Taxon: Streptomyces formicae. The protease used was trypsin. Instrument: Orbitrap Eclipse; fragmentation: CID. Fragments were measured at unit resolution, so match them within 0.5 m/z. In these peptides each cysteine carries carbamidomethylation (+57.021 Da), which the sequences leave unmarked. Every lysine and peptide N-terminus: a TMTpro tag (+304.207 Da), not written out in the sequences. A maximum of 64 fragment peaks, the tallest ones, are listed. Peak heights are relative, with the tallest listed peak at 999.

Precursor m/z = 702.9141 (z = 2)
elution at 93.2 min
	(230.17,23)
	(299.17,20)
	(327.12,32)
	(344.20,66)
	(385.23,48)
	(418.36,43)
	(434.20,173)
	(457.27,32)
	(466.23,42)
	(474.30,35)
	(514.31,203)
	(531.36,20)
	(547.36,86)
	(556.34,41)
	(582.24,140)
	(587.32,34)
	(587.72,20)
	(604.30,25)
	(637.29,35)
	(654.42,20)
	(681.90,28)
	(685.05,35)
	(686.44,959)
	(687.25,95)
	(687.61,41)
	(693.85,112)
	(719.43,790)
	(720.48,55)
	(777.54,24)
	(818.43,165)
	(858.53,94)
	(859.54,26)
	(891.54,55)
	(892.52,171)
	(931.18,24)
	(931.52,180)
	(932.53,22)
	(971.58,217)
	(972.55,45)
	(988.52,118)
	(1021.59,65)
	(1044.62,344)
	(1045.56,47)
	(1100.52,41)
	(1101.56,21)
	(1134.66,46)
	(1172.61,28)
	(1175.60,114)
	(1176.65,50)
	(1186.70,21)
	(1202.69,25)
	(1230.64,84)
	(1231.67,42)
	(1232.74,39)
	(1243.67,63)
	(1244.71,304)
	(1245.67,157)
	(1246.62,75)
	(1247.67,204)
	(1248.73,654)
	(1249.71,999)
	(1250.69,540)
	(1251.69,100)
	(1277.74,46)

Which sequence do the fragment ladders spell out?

The neutral mass is 1403.814 Da for the 2+ precursor at m/z 702.9141.

y series, read from the C-terminus, starting from water plus a proton (19.018):
y? 474.30: +455.28 = a gap of unknown composition
y? 587.32: +113.02 = L/I
y? 686.44: +99.12 = V
y? 858.53: +172.09 = perhaps A + T, or D + G (order unknown)
y? 971.58: +113.05 = L/I
Remaining mass between the last y ion and MH+: 433.24 = E with the terminal +304.21

The b series is read from the N-terminus and starts from a proton (1.007):
b1 434.20: +433.19 = E with the terminal +304.21
b2 547.36: +113.16 = L/I
b3 604.30: +56.94 = G
b4 719.43: +115.13 = D
b5 818.43: +99.00 = V
b6 931.52: +113.09 = L/I
b7 1044.62: +113.10 = L/I
b8 1230.64: +186.02 = W
What remains between the final b ion and the whole peptide (MH+, less water)? 156.17 = R

ELGDVLLWR, calculated mass 1403.810 Da, is the peptide that was matched. The mass differences alone cannot distinguish L from I.

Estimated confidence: 99%
What each peak is:
y3: 474.30
y4: 587.32
y5: 686.44
y7: 858.53
y8: 971.58
b1: 434.20
b2: 547.36
b3: 604.30
b4: 719.43
b5: 818.43
b6: 931.52
b7: 1044.62
b8: 1230.64
y2-NH3: 344.20
y3-NH3: 457.27
a8: 1202.69
precursor-H2O^2: 693.85
y5+i: 687.25
b4+i: 720.48
y7+i: 859.54
b6+i: 932.53
y8+i: 972.55
b7+i: 1045.56
b8+i: 1231.67